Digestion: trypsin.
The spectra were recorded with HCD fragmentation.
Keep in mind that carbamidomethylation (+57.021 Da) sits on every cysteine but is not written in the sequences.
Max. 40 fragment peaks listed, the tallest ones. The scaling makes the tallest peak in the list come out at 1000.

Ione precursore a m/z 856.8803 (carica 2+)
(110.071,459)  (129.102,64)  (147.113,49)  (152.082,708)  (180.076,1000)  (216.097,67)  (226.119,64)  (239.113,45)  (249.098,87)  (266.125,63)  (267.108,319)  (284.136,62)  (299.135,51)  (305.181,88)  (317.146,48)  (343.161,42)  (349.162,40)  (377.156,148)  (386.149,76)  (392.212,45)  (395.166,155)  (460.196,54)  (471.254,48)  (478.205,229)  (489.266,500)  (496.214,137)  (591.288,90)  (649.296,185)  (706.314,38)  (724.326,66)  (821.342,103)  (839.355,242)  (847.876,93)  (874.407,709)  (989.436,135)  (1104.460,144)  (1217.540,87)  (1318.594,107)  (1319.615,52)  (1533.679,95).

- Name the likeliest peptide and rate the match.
  [+42.0106]-HSQTIDDPQCPSGTK
Match confidence: almost certain, 99%

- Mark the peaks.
  b1	180.076
y8	874.407
a1	152.082
y5	489.266
imm(H)	110.071
b2	267.108
b7	839.355
b4-18	478.205
y6	649.296
b3	395.166
b3-18	377.156
y10	1104.460
b4	496.214
y9	989.436
y12	1318.594
b7-18	821.342
y14	1533.679
precursor-18^2	847.876
b5-18	591.288
y3	305.181
b2-18	249.098
y11	1217.540
int PQC	386.149
int SQ	216.097
b6	724.326
int PQ	226.119
y1-18	129.102
b8-17^2	460.196
int SQT-18	299.135
y1	147.113
int SQT	317.146
y5-18	471.254
a2	239.113
y4	392.212
int PSGT	343.161
b6-18	706.314

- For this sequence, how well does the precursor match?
  The error is -0.7 ppm, given a calculated m/z of 856.8809.

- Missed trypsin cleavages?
  It has none.

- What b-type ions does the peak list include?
  b1, b2, b3, b4, b6 and b7.

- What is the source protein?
  Collagen alpha-1(IV) chain (COL4A1, P02462), residues 1451 to 1465.